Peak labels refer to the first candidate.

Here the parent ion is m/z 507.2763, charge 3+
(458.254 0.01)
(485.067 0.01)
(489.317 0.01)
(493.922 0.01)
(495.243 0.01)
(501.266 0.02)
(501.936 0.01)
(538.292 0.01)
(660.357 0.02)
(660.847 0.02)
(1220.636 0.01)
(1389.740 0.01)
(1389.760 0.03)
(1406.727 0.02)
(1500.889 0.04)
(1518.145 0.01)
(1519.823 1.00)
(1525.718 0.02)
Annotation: 1220.636 (y9), 660.357 (y10++), 1406.727 (y11), 538.292 (b5), 501.266 (parent-H2O+++), 1519.823 (parent)
Proposed sequence: LSVHTHLK(hib)LDDR
Reliability: 35%
Not ruled out: none of these 65%
Precursor neutral mass: 1518.807 Da

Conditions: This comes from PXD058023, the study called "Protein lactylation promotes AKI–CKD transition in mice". Sampled organism(s): Mus musculus. The proteins underwent trypsin digestion. Run on timsTOF Pro. The peak lists were processed by MaxQuant, which moves fragments of known charge to their 1+ m/z.